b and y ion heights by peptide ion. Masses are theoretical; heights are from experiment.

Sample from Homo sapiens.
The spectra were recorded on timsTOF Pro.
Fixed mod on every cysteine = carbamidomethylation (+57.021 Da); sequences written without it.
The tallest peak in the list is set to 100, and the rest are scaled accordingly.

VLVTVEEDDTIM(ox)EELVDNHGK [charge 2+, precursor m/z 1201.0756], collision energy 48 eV
    413.276   100 (b4)
    911.458   100 (y8)
    782.416   95 (y7)
    570.263   94 (y5)
    770.429   94 (b7)
    641.387   71 (b6)
    1300.620   71 (y11)
    669.331   64 (y6)
    512.344   55 (b5)
    1187.536   32 (y10)
    1361.651   30 (b12)

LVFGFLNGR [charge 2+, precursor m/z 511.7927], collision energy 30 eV
    810.426   100 (y7)
    459.267   55 (y4)
    663.357   52 (y6)
    346.183   46 (y3)
    564.318   43 (b5)
    417.250   35 (b4)
    909.494   31 (y8)
    606.336   12 (y5)

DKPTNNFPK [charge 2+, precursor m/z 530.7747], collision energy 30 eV
    817.420   100 (y7)
    505.277   33 (y4)
    244.129   32 (b2)
    619.320   29 (y5)
    670.315   22 (b6)
    817.384   22 (b7)
    914.437   16 (b8)
    244.166   16 (y2)
    556.273   15 (b5)
    391.234   12 (y3)
    720.367   12 (y6)

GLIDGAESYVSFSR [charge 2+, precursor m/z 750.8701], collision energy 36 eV
    496.251   100 (y4)
    1217.543   86 (y11)
    456.245   81 (b5)
    262.151   67 (y2)
    974.458   55 (y8)
    758.383   49 (y6)
    1330.627   47 (y12)
    845.415   44 (y7)
    1102.516   37 (y10)

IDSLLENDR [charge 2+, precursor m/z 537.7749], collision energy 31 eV
    646.315   100 (y5)
    846.432   82 (y7)
    961.458   62 (y8)
    533.231   32 (y4)
    759.400   22 (y6)
    316.150   13 (b3)
    229.118   13 (b2)
    404.189   9 (y3)
    542.318   9 (b5)
    429.234   8 (b4)
    785.404   3 (b7)

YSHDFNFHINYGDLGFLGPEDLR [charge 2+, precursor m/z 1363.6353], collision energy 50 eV
    1116.605   100 (y10)
    911.368   85 (b7)
    686.347   70 (y6)
    503.188   63 (b4)
    1048.427   57 (b8)
    764.300   53 (b6)
    1451.717   48 (y13)
    629.325   43 (y5)

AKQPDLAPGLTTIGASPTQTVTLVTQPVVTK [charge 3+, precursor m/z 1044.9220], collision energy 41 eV
    717.901   100 (b15++)
    1131.621   81 (b23++)
    1071.604   67 (y21++)
    809.944   66 (b17++)
    761.417   66 (b16++)
    1181.155   60 (b24++)
    1085.656   58 (y10)
    772.456   57 (y7)
    707.419   52 (y13++)
    597.330   51 (b12++)
    885.504   51 (y17++)
    1240.702   50 (y25++)
    1024.555   49 (b21++)
    984.609   46 (y9)
    543.350   45 (y5)
    1285.773   44 (y12)
    871.525   42 (y8)
    1363.758   42 (b14)
    1393.769   41 (b28++)
    540.278   39 (b5)
    671.409   39 (y6)
    806.469   39 (y15++)
    1205.184   35 (y24++)
    1231.679   34 (b25++)
    724.399   33 (b7)
    1092.605   29 (b11)

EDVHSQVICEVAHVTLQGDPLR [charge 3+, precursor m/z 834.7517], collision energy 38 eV
    568.315   100 (y10++)
    603.833   84 (y11++)
    557.304   78 (y5)
    1059.500   72 (b19++)
    1187.103   60 (y21++)
    998.563   57 (y9)
    1080.055   50 (y19++)
    481.204   48 (b4)
    653.367   46 (y12++)
    1135.622   38 (y10)
    1011.526   18 (y18++)

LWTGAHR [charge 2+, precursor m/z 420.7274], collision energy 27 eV
    541.284   100 (y5)
    312.178   41 (y2)
    727.363   32 (y6)
    300.171   23 (b2)
    440.236   23 (y4)
    529.277   15 (b5)
    401.218   12 (b3)
    458.240   11 (b4)
    383.215   2 (y3)